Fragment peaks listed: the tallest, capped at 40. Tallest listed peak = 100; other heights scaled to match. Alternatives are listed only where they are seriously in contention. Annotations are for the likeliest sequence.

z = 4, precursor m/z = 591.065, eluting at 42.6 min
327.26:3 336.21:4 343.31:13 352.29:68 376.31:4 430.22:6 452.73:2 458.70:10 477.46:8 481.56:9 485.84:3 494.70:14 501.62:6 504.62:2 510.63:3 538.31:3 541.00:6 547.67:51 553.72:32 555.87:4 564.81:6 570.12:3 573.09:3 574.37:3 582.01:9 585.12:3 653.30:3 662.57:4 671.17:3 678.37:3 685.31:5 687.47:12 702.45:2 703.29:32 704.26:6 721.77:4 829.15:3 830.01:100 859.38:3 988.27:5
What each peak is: [(376.31, "y_1"), (477.46, "y_2"), (703.29, "y_4"), (352.29, "y_4++"), (687.47, "y_8++"), (458.70, "y_8+++"), (859.38, "b_7"), (988.27, "b_8"), (494.70, "b_8++"), (721.77, "b_10++"), (830.01, "b_12++"), (685.31, "y_4-H2O"), (704.26, "y_4 13C")]
Putative IDs: {"(tmt)-AAADDGEEPK(tmt)SEPETK(tmt)": "probable"}
Mods: a TMT 6/10/11-plex tag on the N-terminus, a TMT 6/10/11-plex tag on K10 and a TMT 6/10/11-plex tag on K16; Formula: C92[13C]12H168N21[15N]3O37; Intensity explained: 59%; Bonds covered: 6 of 15; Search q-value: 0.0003; From protein: DNA repair nuclease/redox regulator APEX1 (Apex1, P28352); Residues the ladder does not order: A1-E7, P9-K10, S11-E12, P13-E14

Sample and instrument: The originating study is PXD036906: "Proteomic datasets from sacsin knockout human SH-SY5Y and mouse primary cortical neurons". The sample was taken from Mus musculus. The peptides result from digestion with trypsin. Note that fragmentation was by CID. The fragment scans are low resolution (about ±0.5 m/z).